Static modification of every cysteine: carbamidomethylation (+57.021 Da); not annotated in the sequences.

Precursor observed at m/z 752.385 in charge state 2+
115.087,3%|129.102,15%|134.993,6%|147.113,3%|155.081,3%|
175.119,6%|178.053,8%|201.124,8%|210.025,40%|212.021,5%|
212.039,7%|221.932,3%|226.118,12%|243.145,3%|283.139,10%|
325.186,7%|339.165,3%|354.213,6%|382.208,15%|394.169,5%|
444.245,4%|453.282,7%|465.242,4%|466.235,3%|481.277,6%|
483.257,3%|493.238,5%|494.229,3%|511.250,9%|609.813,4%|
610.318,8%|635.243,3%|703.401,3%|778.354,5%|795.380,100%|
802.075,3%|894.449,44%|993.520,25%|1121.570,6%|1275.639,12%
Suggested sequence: VEGPQVVPTQYMR
How sure: high, 99%
Mods: none | Formula: C66H106N18O20S | Calculated mass: 1502.7551 Da | Residues the ladder does not order: V1-E2, P8-M12
Peak annotations:
m/z 175.119: y1
m/z 795.380: y6
m/z 894.449: y7
m/z 993.520: y8
m/z 1121.570: y9
m/z 609.813: y10²⁺
m/z 1275.639: y11
m/z 511.250: b5
m/z 610.318: b6
m/z 778.354: y6-NH3
m/z 493.238: b5-H2O
m/z 494.229: b5-NH3
m/z 201.124: a2
m/z 483.257: a5
m/z 155.081: internal GP
m/z 226.118: internal PQ
m/z 283.139: internal GPQ
m/z 325.186: internal PQV
m/z 382.208: internal GPQV

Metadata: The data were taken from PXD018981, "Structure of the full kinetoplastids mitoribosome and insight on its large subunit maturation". Species listed for the study: Leishmania tarentolae and Trypanosoma cruzi cruzi. Peptides were produced with trypsin as the protease. Mass spectrometer: Q Exactive.